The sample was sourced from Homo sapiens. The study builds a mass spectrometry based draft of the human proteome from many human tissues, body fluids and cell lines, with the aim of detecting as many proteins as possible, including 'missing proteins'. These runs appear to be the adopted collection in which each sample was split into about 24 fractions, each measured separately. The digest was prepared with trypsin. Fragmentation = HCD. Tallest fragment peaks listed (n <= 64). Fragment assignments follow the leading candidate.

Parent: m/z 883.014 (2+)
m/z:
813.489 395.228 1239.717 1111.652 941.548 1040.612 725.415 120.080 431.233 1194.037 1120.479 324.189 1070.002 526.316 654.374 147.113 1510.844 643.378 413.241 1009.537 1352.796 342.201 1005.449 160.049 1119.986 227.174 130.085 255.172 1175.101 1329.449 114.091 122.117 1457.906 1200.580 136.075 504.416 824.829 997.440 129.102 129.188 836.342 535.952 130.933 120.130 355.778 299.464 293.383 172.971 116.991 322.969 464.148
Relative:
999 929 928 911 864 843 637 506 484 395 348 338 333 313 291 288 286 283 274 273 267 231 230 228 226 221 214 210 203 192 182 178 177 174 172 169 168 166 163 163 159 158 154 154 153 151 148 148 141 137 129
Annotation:
ion	m/z
y4	431.233
y6 +LV	643.378
y8 +GL	813.489
y9 +Q	941.548
y10 +V	1040.612
y11 +A	1111.652
y12 +Q	1239.717
y13 +L	1352.796
y15 +SA	1510.844
b2 +(ac)-VL	255.172
b3 +S	342.201
b4 +A	413.241
b5 +L	526.316
b6 +Q	654.374
b7 +A	725.415
b3-H2O	324.189
b4-H2O	395.228
a1	114.091
a2	227.174
Putative peptide: (ac)-VLSALQAVQGLLVAQGR (confident)
Mods: acetylation on the N-terminus; Elemental formula: C78H137N23O23; Protein: Angiotensinogen (AGT, P01019); Location: 171-187; Organism: Homo sapiens; Order not shown by the fragments: V1-L2, G10-L11, L12-V13, A14-R17